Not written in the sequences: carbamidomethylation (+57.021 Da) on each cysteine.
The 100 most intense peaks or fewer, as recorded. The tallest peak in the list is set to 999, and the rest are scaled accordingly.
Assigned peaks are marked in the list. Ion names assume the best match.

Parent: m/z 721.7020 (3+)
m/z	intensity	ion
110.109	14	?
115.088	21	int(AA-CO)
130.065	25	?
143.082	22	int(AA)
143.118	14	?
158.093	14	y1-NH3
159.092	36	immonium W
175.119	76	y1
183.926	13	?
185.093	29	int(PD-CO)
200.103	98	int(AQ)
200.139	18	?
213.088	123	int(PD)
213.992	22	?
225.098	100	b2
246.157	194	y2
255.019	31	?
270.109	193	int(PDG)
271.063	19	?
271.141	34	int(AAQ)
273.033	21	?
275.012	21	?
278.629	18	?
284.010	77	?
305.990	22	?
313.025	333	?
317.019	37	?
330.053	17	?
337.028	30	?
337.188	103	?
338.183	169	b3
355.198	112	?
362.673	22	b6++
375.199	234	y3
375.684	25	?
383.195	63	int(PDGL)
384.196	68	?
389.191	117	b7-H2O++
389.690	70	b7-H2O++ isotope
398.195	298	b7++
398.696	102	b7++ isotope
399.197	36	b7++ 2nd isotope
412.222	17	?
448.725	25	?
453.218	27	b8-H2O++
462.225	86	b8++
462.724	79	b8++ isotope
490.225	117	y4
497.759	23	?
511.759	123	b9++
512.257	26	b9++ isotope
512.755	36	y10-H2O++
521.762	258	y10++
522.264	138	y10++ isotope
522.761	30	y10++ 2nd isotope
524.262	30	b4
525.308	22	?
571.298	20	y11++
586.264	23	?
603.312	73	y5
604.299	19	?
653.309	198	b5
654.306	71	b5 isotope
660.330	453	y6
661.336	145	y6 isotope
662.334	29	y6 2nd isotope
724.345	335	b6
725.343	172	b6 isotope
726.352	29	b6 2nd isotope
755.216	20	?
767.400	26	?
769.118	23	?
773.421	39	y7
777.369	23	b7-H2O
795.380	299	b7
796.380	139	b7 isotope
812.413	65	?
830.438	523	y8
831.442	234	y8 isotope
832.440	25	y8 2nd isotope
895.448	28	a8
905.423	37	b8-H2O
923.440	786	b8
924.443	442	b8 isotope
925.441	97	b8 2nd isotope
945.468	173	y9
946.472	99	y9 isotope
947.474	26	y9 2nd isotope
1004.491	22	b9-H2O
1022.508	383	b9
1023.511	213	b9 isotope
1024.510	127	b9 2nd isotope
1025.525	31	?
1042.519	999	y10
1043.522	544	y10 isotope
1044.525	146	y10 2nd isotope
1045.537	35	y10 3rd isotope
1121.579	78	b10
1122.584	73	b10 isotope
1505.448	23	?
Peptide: SHLWEAAQVVPDGLGLDEAR
Posterior probability: 0.99
Could also be: -
PTMs: none | Error: +3.9 ppm | Intensity explained: 88% | Protein: Tribbles homolog 3 (TRIB3, Q96RU7) | Organism: Homo sapiens | Neutral mass: 2162.084 Da | Order not shown by the fragments: S1-H2

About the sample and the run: The material is from Homo sapiens. Digestion of the proteins employed trypsin. Fragment ions were generated by HCD.